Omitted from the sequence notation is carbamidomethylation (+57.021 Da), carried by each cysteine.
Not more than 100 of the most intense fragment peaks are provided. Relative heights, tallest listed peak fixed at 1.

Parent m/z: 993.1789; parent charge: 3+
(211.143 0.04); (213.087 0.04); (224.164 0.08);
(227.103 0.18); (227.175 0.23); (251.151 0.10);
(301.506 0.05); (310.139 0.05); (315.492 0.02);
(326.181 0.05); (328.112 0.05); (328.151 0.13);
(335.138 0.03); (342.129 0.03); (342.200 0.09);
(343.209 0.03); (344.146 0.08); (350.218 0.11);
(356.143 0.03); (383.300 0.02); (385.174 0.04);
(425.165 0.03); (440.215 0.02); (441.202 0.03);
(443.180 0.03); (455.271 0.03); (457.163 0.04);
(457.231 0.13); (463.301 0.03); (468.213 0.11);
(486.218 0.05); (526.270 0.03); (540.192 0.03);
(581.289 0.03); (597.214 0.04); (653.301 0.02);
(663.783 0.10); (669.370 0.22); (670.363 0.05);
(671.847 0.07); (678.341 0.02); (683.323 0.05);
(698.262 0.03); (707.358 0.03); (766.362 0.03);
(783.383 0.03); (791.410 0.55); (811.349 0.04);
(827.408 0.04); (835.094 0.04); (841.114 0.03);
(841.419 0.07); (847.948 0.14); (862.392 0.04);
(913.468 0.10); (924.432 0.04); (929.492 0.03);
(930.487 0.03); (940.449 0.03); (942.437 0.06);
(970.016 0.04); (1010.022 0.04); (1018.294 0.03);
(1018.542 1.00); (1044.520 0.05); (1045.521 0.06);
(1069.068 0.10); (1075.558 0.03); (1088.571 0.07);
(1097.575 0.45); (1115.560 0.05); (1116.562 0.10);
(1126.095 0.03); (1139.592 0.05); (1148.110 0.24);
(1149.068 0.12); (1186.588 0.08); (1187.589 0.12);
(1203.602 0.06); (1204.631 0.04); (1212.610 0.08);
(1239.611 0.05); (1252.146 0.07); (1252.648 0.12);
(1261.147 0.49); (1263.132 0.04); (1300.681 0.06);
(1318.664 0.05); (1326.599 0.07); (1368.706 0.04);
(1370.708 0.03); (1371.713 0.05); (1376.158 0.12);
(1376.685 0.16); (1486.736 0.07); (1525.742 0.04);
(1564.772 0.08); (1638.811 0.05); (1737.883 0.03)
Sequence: IIDDPETGTPLMIPAAPQRYEPAGTPAR
Confidence: very strong
Theoretical neutral mass: 2976.5015 Da; Error: +4.5 ppm; Cleavages seen: 17 of 27; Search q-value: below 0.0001; Observed mass: 2976.515 Da; Residues the ladder does not order: P14-A15, P17-E21, A23-T25, P26-R28
Fragment annotation: y3 at 343.209, y7 at 669.370, y12++ at 671.847, y13++ at 707.358, y15++ at 791.410, y16++ at 847.948, y17++ at 913.468, y18++ at 970.016, y19++ at 1018.542, y20++ at 1069.068, y21++ at 1097.575, y22++ at 1148.110, y23++ at 1212.610, y24++ at 1261.147, y25++ at 1318.664, y26++ at 1376.158, b2 at 227.175, b3 at 342.200, b4 at 457.231, b6 at 683.323, b9 at 942.437, b15 at 1564.772, b22++ at 1203.602, y3-NH3 at 326.181, y19-NH3++ at 1010.022, y21-H2O++ at 1088.571, y22-NH3++ at 1139.592, y24-H2O++ at 1252.146, y24-NH3++ at 1252.648, b7-H2O at 766.362, b9-H2O at 924.432, internal-PL at 211.143, internal-DP at 213.087, internal-PE at 227.103, internal-PET-H2O at 310.139, internal-DDP at 328.112, internal-PET at 328.151, internal-DPE at 342.129, internal-IDD at 344.146, internal-PETG at 385.174, internal-DPET at 443.180, internal-PLMI at 455.271, internal-PETGT at 486.218

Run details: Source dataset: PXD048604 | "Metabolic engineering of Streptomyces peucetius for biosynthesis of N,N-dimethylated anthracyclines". Organism: Streptomyces peucetius subsp. caesius. Protein digestion was performed with trypsin. MS instrument: Q Exactive HF | fragmentation: HCD.